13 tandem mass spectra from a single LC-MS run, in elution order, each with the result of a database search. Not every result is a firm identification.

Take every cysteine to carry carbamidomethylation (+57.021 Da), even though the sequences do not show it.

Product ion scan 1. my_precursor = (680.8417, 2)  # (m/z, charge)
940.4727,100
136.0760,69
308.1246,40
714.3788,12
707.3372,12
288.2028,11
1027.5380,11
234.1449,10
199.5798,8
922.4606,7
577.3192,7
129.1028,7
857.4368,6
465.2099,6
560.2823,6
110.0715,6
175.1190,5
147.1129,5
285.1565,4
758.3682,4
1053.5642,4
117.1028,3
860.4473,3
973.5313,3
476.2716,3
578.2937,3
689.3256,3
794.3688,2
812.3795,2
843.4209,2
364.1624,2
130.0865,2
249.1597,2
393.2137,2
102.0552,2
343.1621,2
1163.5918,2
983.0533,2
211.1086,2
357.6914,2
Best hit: SGYLPEHTLESK (prob. 0.99)
Modified residues: none | Explained intensity: 78%
Interpreted peaks: immonium E (102.0552), immonium H (110.0715), y1-H2O (129.1028), y1-NH3 (130.0865), immonium Y (136.0760), y1 (147.1129), y2 (234.1449), b3 (308.1246), y6²⁺ (357.6914), int(PEH) (364.1624), int(PEHT) (465.2099), y4 (476.2716), y5 (577.3192), int(PEHTL) (578.2937), int(PEHTLE) (707.3372), y6 (714.3788), y7 (843.4209), y8-H2O (922.4606), y8 (940.4727), y9 (1053.5642)

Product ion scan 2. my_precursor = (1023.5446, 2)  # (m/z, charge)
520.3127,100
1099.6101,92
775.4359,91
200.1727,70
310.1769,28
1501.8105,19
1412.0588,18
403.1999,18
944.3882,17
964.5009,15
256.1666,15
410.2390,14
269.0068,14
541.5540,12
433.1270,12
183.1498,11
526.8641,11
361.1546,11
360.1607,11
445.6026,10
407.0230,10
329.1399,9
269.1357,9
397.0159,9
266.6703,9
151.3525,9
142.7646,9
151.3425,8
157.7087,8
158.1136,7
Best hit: AALM(+15.99)AAGESKPVQPSAPIYK at M+1 (prob. 0.90)
Modified residues: oxidation on M4 | Explained intensity: 53%
Interpreted peaks: b3 (256.1666), y2 (310.1769), b4 (403.1999), b5-CH4SO (410.2390), y4 (520.3127), y7 (775.4359), y10 (1099.6101)

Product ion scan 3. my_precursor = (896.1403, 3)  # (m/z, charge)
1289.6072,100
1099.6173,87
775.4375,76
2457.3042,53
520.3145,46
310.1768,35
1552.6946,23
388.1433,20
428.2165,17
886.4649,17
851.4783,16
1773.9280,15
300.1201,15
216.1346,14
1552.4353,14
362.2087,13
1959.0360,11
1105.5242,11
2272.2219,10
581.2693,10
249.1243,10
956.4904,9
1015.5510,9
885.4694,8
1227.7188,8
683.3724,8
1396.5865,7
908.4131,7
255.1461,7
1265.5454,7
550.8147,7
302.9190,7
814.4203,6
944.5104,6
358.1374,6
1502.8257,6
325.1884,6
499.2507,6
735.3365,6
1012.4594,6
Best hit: IDPSDKAALMAAGESKPVQPSAPIYK at M+2 (prob. 0.90)
Modified residues: none | Explained intensity: 47%
Interpreted peaks: int(SK) (216.1346), int(DPS) (300.1201), y2 (310.1768), int(PVQ) (325.1884), int(PSDK) (428.2165), int(PSDKA) (499.2507), y4 (520.3145), y7 (775.4375), y8-NH3 (886.4649), y10 (1099.6173), y11 (1227.7188), y17 (1773.9280), y22 (2272.2219)

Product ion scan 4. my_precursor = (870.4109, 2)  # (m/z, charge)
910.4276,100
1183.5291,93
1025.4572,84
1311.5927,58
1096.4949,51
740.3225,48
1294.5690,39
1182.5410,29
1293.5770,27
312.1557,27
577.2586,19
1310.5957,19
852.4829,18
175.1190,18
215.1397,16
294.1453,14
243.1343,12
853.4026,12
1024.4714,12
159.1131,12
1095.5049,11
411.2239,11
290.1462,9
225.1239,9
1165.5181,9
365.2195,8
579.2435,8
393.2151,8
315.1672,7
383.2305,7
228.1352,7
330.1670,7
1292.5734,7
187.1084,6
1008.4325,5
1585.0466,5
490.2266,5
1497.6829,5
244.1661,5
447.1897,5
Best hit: ELSVQSAN(+0.98)GIYSAEDR (prob. 0.99)
Modified residues: deamidation on N8 | Explained intensity: 77%
Interpreted peaks: int(SV-CO) (159.1131), y1 (175.1190), int(SV) (187.1084), a2 (215.1397), b2-H2O (225.1239), int(VQ) (228.1352), b2 (243.1343), y2 (290.1462), b3-H2O (312.1557), int(SVQ) (315.1672), b3 (330.1670), b4-H2O (411.2239), y4 (490.2266), y5 (577.2586), y6 (740.3225), y7 (853.4026), y8 (910.4276), y9-NH3 (1008.4325), y9 (1025.4572), y10 (1096.4949), y11-H2O (1165.5181), y11 (1183.5291), y12-H2O (1293.5770), y12 (1311.5927), y14 (1497.6829)

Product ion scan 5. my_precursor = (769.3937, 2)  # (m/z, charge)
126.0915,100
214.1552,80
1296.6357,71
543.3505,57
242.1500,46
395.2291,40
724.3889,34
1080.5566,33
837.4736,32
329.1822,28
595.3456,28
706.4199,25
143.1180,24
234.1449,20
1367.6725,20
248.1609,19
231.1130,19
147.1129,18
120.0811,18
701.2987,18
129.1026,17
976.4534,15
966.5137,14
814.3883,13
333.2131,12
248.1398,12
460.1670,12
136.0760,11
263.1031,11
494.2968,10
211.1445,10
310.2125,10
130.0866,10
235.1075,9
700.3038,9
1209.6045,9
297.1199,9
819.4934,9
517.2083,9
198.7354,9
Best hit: K(+42.01)ASENEIETVFTK (prob. 0.90)
Modified residues: acetylation on K1 | Explained intensity: 71%
Interpreted peaks: immonium F (120.0811), immonium K(ac)-NH3 (126.0915), y1-H2O (129.1026), y1-NH3 (130.0866), a1 (143.1180), y1 (147.1129), a2 (214.1552), b2 (242.1500), y2 (248.1609), b3 (329.1822), y3 (395.2291), int(SENE) (460.1670), y4 (494.2968), y5 (595.3456), y6 (724.3889), b7 (814.3883), y7 (837.4736), y8 (966.5137), y9 (1080.5566), y10 (1209.6045), y11 (1296.6357), y12 (1367.6725)

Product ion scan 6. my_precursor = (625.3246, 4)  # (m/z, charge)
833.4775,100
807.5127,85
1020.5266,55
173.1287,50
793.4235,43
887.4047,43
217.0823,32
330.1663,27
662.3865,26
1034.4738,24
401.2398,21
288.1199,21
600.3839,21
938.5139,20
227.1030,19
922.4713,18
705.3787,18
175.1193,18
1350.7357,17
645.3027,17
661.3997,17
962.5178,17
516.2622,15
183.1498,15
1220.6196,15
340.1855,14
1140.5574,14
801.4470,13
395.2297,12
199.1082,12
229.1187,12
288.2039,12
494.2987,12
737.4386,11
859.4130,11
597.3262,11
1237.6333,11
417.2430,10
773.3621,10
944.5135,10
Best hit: RMDLEQNFIINGQNSHGLIAAR at M+1 (prob. 0.98)
Modified residues: none | Explained intensity: 25%
Interpreted peaks: y1 (175.1193), b4 (516.2622), y6 (600.3839), b5 (645.3027), y7 (737.4386), b6 (773.3621), a7 (859.4130), b7 (887.4047), y9 (938.5139), b8 (1034.4738), y12-NH3 (1220.6196), y12 (1237.6333), y13 (1350.7357)

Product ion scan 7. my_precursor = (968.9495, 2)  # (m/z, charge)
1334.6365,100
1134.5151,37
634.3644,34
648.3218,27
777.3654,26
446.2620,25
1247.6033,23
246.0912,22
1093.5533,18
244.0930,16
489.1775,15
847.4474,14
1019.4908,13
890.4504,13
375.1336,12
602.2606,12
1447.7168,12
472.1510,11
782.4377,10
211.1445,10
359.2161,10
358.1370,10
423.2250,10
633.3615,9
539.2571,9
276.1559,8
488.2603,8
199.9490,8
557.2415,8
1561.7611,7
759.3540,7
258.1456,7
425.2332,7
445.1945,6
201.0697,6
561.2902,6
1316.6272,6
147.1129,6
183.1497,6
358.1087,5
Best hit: MNENISLDEIESDGLEK at M+1 (prob. 0.99)
Modified residues: none | Explained intensity: 72%
Interpreted peaks: y1 (147.1129), int(NE) (244.0930), b2 (246.0912), y2-H2O (258.1456), y2 (276.1559), b3-NH3 (358.1087), int(NEN) (358.1370), b3 (375.1336), int(SLDE) (445.1945), y4 (446.2620), b4-NH3 (472.1510), b4 (489.1775), y5 (561.2902), b5 (602.2606), y6 (648.3218), y7-H2O (759.3540), y7 (777.3654), y8 (890.4504), y9 (1019.4908), y10 (1134.5151), y11 (1247.6033), y12-H2O (1316.6272), y12 (1334.6365), y13 (1447.7168), y14 (1561.7611)

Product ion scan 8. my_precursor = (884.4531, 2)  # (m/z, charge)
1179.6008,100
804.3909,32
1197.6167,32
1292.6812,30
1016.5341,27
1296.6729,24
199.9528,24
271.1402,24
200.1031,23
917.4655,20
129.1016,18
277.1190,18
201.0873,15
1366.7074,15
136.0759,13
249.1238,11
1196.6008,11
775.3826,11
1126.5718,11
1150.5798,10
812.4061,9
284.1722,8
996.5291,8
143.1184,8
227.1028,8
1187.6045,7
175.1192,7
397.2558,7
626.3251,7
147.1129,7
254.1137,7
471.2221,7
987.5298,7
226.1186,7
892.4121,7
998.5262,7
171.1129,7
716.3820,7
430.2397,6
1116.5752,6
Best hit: EAAQAVAELAWNDLHK at M+2 (prob. 0.99)
Modified residues: none | Explained intensity: 23%
Interpreted peaks: y1-H2O (129.1016), y1 (147.1129), b2 (201.0873), b3-H2O (254.1137), int(AAQ) (271.1402), y2 (284.1722), y3 (397.2558), b5 (471.2221), y5 (626.3251), y6 (812.4061), y8 (996.5291), y10 (1196.6008), y12 (1366.7074)

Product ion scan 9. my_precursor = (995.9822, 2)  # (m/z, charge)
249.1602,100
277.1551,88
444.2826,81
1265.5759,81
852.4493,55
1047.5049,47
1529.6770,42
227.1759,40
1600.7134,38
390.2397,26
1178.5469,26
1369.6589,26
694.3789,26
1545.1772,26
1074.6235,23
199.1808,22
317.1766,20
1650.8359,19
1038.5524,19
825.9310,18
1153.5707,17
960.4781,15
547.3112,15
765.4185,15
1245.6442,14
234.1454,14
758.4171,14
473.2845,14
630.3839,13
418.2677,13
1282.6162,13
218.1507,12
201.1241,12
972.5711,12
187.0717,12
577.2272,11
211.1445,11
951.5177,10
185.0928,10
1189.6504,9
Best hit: YILACSEDSVSAFESIAK at M+1 (prob. 0.99)
Modified residues: only the fixed ones | Explained intensity: 54%
Interpreted peaks: int(IL-CO) (199.1808), y2-NH3 (201.1241), y2 (218.1507), int(IL) (227.1759), a2 (249.1602), b2 (277.1551), b3 (390.2397), y4 (418.2677), y5 (547.3112), y6 (694.3789), y7 (765.4185), y8 (852.4493), y9 (951.5177), y10 (1038.5524), y11 (1153.5707), y12 (1282.6162), y13 (1369.6589), y14 (1529.6770), y15 (1600.7134)

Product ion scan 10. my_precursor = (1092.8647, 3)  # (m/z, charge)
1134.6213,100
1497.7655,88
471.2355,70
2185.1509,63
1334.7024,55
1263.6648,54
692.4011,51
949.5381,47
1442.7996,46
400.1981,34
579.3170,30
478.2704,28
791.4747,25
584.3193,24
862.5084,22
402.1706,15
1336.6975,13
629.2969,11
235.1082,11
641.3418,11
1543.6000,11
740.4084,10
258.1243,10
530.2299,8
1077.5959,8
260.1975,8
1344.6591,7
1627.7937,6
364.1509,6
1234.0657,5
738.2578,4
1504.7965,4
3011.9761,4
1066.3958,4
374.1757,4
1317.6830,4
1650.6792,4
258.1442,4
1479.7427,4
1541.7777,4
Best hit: NVW(+15.99)AIGVDSDQYEDGIYAEGQSAVLTSMIK at M+1 (prob. 0.75)
Interpreted peaks: int(YA) (235.1082), int(SAV) (258.1442), y2 (260.1975), int(YAE) (364.1509), y4 (478.2704), y5 (579.3170), y6 (692.4011), y7 (791.4747), y8 (862.5084), y9 (949.5381), y10 (1077.5959), y11 (1134.6213), y12 (1263.6648), y13-NH3 (1317.6830), y13 (1334.7024), y14-H2O (1479.7427), y14 (1497.7655)

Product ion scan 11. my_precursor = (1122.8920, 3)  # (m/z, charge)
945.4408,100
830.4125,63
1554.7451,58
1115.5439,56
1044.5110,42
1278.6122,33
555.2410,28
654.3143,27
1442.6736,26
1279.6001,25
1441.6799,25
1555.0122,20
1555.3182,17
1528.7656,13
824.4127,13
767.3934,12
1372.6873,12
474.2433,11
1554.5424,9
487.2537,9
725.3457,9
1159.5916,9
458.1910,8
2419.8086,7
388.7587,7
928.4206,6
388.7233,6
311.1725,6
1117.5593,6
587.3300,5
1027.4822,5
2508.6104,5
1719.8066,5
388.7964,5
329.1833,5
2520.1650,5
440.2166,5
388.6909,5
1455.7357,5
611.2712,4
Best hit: TINLDDAVFGLPVNEDVIYYAVN(+0.98)NELANNR (prob. 0.90)
Modified residues: deamidation on N23 | Explained intensity: 75%
Interpreted peaks: b3-H2O (311.1725), b3 (329.1833), int(IYY) (440.2166), int(NLDD) (458.1910), y4 (474.2433), int(PVNED) (555.2410), y5 (587.3300), b6-H2O (654.3143), b7-H2O (725.3457), b8-H2O (824.4127), y7 (830.4125), y8-NH3 (928.4206), y8 (945.4408), y9-NH3 (1027.4822), y9 (1044.5110), y10 (1115.5439), b11 (1159.5916), y11 (1278.6122), y12 (1441.6799), y12 isotope (1442.6736), y13 (1554.7451)

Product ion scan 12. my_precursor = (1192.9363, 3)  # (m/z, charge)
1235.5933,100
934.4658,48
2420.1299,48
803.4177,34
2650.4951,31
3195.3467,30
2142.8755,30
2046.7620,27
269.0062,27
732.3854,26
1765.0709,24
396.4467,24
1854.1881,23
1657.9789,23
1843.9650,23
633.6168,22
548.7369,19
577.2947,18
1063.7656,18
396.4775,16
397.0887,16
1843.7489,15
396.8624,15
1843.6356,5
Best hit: AKVDYPLIVAGTNDTNLFYMIDSVMAAQGDTLK at M+2 (prob. 0.55)
Interpreted peaks: b5 (577.2947), y7 (732.3854), y8 (803.4177), y9 (934.4658), y12 (1235.5933)

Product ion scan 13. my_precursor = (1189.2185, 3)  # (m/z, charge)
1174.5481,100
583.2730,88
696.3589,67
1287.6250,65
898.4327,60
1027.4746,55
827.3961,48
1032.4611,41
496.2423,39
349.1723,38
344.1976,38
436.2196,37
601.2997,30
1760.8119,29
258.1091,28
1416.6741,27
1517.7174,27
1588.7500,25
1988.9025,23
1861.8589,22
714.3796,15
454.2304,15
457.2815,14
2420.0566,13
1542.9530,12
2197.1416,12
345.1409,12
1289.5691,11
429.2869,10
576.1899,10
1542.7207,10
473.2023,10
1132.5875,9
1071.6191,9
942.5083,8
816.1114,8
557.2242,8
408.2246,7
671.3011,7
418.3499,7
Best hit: EQPVFISDSGDNP(+15.99)TAGATGDATELFEAMLSFSDK at M+2 (prob. 0.90)
Modified residues: oxidation on P13 | Explained intensity: 81%
Interpreted peaks: b2 (258.1091), int(PVF) (344.1976), int(ATGD) (345.1409), y3 (349.1723), b4-H2O (436.2196), b4 (454.2304), int(PVFI) (457.2815), y4 (496.2423), y5 (583.2730), b5 (601.2997), y6 (696.3589), b6 (714.3796), y7 (827.3961), y8 (898.4327), y9 (1027.4746), y10 (1174.5481), y11 (1287.6250), b12 (1289.5691), y12 (1416.6741), y13 (1517.7174), y14 (1588.7500), y16 (1760.8119), y17 (1861.8589)

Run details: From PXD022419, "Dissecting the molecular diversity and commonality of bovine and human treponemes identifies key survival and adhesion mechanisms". Comparative genomics of bovine digital dermatitis treponemes, human treponemes and a bovine gastrointestinal treponeme, supported by shotgun proteomics of the sequenced strains grown in routine culture. Proteomes were used to confirm expression of genes unique to bovine strains, such as the phosphate utilisation cluster and the mannuronic acid sugar pathway. Sample details: organism: Treponema phagedenis; material: cell pellet. The proteins underwent trypsin digestion. Note that the instrument was Q Exactive.